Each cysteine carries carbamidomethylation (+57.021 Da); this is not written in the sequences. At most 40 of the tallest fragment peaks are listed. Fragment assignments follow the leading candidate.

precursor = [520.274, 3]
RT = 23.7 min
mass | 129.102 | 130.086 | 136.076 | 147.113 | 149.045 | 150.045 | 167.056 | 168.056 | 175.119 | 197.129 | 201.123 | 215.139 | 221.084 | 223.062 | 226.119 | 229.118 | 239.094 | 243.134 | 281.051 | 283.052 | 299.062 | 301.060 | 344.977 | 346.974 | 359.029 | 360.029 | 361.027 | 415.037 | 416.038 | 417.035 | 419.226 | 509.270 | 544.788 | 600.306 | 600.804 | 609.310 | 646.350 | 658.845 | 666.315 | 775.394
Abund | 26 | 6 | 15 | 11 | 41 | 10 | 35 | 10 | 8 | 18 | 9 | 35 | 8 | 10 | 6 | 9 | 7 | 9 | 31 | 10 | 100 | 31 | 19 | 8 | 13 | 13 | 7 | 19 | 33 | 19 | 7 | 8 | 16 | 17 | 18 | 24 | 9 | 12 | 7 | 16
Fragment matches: 129.102 y1-H2O, 130.086 y1-NH3, 147.113 y1, 201.123 y2-NH3, 215.139 a2, 243.134 b2, 419.226 y4, 509.270 y9++, 544.788 y10++, 600.306 y11-H2O++, 600.804 y11-H2O++ iso1, 609.310 y11++, 646.350 y6, 658.845 y12++, 775.394 y7
Peptide call: ELVQ[Deamidated]ANKENLNSAK
Posterior probability: 98%
Lower-ranked matches: none
Chemical formula: C65H111N19O25; Share of listed intensity explained: 32%; Backbone bonds with an ion: 8 of 13; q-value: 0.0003; Organism: Dicentrarchus labrax; Neutral mass: 1557.800 Da; Residues the ladder does not order: E1-L2, N6-K7, N9-L10, N11-A13

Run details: This sample is of Dicentrarchus labrax origin. Proteins were cut into peptides with trypsin. The instrument was Orbitrap Exploris 480.